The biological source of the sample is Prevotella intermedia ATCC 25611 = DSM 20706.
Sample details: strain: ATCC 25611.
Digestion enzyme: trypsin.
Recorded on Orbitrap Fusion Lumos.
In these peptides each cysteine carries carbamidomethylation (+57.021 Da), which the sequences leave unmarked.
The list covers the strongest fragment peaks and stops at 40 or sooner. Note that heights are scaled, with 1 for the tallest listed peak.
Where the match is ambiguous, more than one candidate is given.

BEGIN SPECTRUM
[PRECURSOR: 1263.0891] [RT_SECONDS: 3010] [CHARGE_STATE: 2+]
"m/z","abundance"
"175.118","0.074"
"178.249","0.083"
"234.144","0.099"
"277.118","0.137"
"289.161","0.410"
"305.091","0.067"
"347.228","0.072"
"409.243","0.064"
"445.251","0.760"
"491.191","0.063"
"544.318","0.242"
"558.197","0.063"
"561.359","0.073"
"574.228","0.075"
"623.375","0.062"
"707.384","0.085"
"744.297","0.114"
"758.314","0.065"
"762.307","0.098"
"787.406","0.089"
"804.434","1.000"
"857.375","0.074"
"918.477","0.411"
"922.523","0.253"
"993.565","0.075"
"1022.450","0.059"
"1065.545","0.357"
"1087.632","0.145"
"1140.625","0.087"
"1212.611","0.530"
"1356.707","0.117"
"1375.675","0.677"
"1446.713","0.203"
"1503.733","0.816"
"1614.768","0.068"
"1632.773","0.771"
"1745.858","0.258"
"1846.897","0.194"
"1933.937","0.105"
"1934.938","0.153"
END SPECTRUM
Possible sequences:
- VSSGCTSTIEGAYFFNPYVGVGGR | 99%
Formula: C112H165N29O36S; Explained intensity: 83%; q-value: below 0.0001; From protein: Phosphatidic acid phosphatase type 2/haloperoxidase domain-containing protein (PIOMA14_I_1428, A0A0S3UKH7); Organism: Prevotella intermedia; Neutral mass: 2524.164 Da; Stretches of unproven order: V1-C5, G20-V21
Assigned peaks: 175.118 (y1) | 289.161 (y3) | 445.251 (y5) | 544.318 (y6) | 707.384 (y7) | 804.434 (y8) | 918.477 (y9) | 1065.545 (y10) | 1212.611 (y11) | 1375.675 (y12) | 1446.713 (y13) | 1503.733 (y14) | 1632.773 (y15) | 1745.858 (y16) | 1846.897 (y17) | 1933.937 (y18) | 491.191 (b5) | 1022.450 (b10) | 787.406 (y8-NH3) | 1614.768 (y15-H2O) | 574.228 (b6-H2O) | 762.307 (b8-H2O) | 305.091 (internal-SGC) | 1934.938 (y18 isotope)